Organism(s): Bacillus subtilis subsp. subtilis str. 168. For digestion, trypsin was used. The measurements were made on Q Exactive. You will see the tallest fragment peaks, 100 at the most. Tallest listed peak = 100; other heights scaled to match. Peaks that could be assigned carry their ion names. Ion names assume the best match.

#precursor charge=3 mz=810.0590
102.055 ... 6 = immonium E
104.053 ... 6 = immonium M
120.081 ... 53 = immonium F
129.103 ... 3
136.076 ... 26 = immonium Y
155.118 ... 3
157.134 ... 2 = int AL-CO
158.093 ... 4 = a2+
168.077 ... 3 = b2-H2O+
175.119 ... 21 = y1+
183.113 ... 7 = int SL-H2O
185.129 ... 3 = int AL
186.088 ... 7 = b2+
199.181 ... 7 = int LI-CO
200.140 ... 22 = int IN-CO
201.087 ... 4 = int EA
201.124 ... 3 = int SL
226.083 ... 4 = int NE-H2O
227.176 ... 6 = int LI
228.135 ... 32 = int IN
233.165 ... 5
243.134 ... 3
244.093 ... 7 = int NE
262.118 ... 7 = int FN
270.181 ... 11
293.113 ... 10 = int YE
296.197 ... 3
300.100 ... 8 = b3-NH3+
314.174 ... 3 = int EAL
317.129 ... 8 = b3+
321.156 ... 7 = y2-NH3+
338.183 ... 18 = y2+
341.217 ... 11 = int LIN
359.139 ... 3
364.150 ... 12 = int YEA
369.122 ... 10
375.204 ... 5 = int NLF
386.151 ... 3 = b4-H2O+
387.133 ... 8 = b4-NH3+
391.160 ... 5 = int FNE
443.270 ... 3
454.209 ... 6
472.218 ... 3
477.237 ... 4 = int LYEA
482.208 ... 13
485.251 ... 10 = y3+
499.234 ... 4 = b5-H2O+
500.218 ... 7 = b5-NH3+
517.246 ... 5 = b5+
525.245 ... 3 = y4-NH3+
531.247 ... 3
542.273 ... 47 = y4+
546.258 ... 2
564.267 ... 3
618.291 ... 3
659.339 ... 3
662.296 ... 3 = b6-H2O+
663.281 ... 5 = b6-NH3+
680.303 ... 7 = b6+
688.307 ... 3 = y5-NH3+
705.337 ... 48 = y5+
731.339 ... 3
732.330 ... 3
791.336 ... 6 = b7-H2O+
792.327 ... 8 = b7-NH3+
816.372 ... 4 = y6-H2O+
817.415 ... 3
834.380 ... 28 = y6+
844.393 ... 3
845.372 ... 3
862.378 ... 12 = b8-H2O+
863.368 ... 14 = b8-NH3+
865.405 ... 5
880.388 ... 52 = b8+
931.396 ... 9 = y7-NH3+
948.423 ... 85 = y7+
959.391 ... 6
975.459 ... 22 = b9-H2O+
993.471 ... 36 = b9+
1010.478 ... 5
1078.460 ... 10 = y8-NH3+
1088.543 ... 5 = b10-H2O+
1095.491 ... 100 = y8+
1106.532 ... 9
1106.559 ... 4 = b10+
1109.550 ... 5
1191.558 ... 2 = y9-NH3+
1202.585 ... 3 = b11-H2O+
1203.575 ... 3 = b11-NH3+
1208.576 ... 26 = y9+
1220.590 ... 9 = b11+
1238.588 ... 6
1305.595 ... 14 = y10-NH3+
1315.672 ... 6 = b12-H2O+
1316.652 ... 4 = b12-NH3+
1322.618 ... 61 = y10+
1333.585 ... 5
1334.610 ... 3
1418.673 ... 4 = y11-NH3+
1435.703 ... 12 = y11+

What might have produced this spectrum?
QGMSLYEALINLFNEYGFYR (very high)

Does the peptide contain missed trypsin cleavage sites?
The peptide contains none.

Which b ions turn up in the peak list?
b2, b3, b5, b6, b8, b9, b10 and b11.

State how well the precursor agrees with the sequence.
The calculated m/z comes out at 810.0596, for an error of -0.7 ppm.